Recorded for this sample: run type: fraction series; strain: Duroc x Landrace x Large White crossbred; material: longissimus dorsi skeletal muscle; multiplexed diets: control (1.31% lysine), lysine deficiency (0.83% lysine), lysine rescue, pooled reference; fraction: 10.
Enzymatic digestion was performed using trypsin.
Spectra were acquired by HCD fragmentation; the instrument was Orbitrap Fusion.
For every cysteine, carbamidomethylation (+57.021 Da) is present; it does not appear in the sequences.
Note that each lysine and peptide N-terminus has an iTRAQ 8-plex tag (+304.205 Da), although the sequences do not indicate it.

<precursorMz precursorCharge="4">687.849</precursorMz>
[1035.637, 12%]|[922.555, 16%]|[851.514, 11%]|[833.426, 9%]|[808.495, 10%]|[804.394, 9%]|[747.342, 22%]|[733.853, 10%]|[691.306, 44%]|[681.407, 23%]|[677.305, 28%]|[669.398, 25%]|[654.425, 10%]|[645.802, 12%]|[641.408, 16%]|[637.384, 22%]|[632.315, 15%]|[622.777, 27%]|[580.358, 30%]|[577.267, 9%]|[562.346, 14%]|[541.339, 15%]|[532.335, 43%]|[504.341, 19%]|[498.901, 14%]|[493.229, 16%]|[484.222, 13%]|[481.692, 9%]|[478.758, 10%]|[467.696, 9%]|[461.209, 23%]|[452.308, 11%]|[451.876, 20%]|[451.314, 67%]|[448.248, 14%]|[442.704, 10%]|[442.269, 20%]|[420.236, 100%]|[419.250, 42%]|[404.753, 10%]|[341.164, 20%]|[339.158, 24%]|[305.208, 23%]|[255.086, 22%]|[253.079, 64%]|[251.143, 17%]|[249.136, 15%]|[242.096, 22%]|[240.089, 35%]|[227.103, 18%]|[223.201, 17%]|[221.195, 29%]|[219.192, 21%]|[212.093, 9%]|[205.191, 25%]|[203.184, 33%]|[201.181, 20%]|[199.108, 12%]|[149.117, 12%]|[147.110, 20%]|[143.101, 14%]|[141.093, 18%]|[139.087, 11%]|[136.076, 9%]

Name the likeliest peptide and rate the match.
1. DPDDHTVCHLLFANQTEK [99%]

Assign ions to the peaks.
420.236 b1 | 442.704 b5++ | 451.314 y1 | 461.209 b9+++ | 484.222 b6-H2O++ | 493.229 b6++ | 498.901 b10+++ | 562.346 y2-H2O | 580.358 y2 | 622.777 b8++ | 632.315 b3 | 681.407 y3 | 691.306 b9++ | 747.342 b4 | 804.394 b11++

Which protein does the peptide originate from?
NADH-cytochrome b5 reductase 3 (CYB5R3, P83686), residues 168 to 185 (other genes whose proteins hold it: 6).

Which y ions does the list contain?
y1, y2 and y3.

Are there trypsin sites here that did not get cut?
Missed cleavages: none.

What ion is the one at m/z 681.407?
m/z 681.407 corresponds to y3, i.e. the last 3 residues (TEK), charge 1+.